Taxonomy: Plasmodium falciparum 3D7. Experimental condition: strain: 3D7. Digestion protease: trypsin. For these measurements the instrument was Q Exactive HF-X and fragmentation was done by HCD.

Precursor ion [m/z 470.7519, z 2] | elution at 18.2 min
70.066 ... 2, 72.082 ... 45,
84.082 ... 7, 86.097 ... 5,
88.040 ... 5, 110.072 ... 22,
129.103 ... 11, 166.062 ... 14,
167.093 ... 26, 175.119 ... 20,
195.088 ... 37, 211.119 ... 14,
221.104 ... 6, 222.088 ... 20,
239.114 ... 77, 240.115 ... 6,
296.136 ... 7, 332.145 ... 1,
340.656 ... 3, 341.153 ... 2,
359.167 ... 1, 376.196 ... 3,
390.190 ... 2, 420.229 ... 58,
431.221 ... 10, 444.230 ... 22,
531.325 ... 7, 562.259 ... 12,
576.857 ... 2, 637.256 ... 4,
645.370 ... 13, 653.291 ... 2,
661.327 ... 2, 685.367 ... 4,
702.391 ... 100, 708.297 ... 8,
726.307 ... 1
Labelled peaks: 72.082: imm(V); 86.097: imm(L/I); 110.072: imm(H); 167.093: int. HG-CO; 175.119: y1; 195.088: int. HG; 211.119: a2; 221.104: b2-H2O; 239.114: b2; 296.136: b3; 420.229: y8(2+); 531.325: y5; 645.370: y6; 685.367: y7-NH3; 702.391: y7
Assignment: THGNSGVIR, probability 99%
PTMs: none | Chemical formula: C38H65N15O13 | Theoretical neutral mass: 939.4886 Da | Share of listed intensity explained: 76% | Cleavages seen: 5 of 8 | Protein: 60S ribosomal protein L35ae, putative (PF3D7_1142600, Q8IHT9) | Location: 107-115